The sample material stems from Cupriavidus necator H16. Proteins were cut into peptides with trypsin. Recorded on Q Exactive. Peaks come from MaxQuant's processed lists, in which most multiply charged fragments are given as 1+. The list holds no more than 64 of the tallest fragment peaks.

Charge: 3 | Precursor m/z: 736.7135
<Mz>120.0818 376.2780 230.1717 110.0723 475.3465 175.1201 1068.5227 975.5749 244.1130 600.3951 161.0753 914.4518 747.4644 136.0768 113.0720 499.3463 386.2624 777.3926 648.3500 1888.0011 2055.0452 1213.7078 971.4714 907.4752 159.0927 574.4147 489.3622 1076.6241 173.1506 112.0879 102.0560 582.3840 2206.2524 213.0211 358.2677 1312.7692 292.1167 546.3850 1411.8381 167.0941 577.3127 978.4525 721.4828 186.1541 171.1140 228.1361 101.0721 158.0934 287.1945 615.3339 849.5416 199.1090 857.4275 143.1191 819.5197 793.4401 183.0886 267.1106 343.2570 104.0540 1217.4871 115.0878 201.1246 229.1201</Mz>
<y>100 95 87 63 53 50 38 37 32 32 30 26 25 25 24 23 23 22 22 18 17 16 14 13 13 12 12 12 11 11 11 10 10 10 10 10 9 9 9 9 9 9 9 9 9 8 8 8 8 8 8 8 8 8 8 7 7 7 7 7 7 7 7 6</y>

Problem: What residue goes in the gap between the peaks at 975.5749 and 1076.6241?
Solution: Measured gap 101.0492 versus residue mass 101.0477: a match to threonine (T).

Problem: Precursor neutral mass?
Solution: 2207.119 Da, which is the difference m/z − 1.00728 multiplied by 3.

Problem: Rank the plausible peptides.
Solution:
#1 [TMT6plex]-GVITFLDTPGHEAFTAM[Oxidation]R [high, 98%]

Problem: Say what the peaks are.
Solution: Imm-E at 102.0560; Imm-M at 104.0540; Imm-H at 110.0723; Imm-R-NH3 at 112.0879; Imm-F at 120.0818; y1-NH3 at 158.0934; y1 at 175.1201; whole tag at 230.1717; b1 at 287.1945; a2 at 358.2677; b2 at 386.2624; b3 at 499.3463; y5-CH4SO at 577.3127; b4-H2O at 582.3840; b4 at 600.3951; y6-CH4SO at 648.3500; b5 at 747.4644; y7-CH4SO at 777.3926; y8-CH4SO at 914.4518; y9-CH4SO at 971.4714; b7 at 975.5749; y8 at 978.4525; y10-CH4SO at 1068.5227; b8 at 1076.6241